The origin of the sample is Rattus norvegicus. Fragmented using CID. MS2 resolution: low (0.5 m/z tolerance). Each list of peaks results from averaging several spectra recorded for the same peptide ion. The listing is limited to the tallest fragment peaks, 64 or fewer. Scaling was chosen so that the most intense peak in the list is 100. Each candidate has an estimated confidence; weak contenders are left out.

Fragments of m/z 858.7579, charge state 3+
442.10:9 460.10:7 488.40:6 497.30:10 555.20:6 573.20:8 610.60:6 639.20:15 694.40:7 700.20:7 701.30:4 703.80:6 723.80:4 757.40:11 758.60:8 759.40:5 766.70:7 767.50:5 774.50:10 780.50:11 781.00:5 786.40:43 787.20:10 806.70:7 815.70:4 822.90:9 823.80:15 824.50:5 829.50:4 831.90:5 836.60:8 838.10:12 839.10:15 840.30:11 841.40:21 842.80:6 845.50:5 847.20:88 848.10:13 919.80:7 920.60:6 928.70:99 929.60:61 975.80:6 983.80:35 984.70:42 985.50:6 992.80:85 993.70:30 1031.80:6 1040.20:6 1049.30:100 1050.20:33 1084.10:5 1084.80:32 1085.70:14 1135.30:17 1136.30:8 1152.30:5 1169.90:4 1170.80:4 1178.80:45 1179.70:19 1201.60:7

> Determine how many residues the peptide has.
The peptide has 23 residues.

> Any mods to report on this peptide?
Yes, namely carbamidomethylation on C9.

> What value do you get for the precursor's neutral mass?
The value is 2573.252 Da, the product of (m/z − 1.00728) and 3.

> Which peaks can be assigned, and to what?
497.30 y9++; 610.60 y11++; 639.20 y12++; 847.20 y15++; 928.70 y16++; 992.80 y17++; 1049.30 y18++; 1084.80 y19++; 1135.30 y20++; 757.40 y20+++; 1178.80 y21++; 786.40 y21+++; 838.10 y15-H2O++; 460.10 b5-H2O; 573.20 b6-H2O

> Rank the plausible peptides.
* SMSTALQYC[Carbamidomethyl]QQGLIHPHTGAVFK: 0.99

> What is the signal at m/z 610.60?
m/z 610.60 is identified as y11++, representing the last 11 residues (LIHPHTGAVFK), charge 2+.